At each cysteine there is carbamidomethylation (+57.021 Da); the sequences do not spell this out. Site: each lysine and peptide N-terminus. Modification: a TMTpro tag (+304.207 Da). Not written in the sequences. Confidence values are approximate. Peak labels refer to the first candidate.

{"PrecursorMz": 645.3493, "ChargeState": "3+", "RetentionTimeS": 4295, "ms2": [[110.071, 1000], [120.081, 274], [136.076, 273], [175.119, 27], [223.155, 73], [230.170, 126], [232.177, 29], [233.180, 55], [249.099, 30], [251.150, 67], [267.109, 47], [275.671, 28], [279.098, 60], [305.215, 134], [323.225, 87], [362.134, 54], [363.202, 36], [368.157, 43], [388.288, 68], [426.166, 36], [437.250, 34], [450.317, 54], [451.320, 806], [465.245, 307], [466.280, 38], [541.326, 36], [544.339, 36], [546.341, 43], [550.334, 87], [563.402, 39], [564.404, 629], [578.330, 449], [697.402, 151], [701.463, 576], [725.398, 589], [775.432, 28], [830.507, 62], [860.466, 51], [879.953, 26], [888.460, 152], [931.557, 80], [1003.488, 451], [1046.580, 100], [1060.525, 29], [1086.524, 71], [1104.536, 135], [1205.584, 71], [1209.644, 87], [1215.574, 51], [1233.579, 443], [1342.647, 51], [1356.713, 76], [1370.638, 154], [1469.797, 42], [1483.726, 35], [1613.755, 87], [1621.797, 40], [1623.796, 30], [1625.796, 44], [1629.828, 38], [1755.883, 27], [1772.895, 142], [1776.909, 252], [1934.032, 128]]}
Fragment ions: 451.320 (y1); 564.404 (y2); 701.463 (y3); 830.507 (y4); 931.557 (y5); 466.280 (y5²⁺); 1046.580 (y6); 1209.644 (y7); 1356.713 (y8); 1469.797 (y9); 465.245 (b1); 578.330 (b2); 725.398 (b3); 888.460 (b4); 1003.488 (b5); 1104.536 (b6); 1233.579 (b7); 1370.638 (b8); 1483.726 (b9); 1086.524 (b6-H2O); 1215.574 (b7-H2O); 437.250 (a1); 550.334 (a2); 697.402 (a3); 860.466 (a4); 1205.584 (a7); 1342.647 (a8); 1934.032 (precursor); 223.155 (int(HL-CO)); 249.099 (int(EH-H2O)); 251.150 (int(HL)); 267.109 (int(EH)); 279.098 (int(YD)); 368.157 (int(TEH)); 426.166 (int(FYD)); 110.071 (Imm-H); 120.081 (Imm-F); 136.076 (Imm-Y); 305.215 (intact tag)
Sequence: CIFYDTEHLK [0.99]
Calculated mass: 1933.0265 Da
Bonds covered: 9 of 9
Protein: WD repeat-containing protein 44 (Wdr44, Q9R037)
Organism: Rattus norvegicus
Measured neutral mass: 1933.026 Da
Residues whose order the peaks leave open: none

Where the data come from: Sample: Rattus norvegicus. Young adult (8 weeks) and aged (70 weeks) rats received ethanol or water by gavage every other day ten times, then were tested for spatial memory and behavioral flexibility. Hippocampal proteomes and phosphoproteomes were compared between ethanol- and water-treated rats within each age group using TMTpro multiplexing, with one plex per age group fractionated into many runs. Recorded for this sample: material: hippocampus; time: young adult (8 weeks old at start); tmt mix: ethanol gavage and water gavage rats; fraction: 6. The proteins underwent trypsin digestion. Acquisition was done on Q Exactive HF.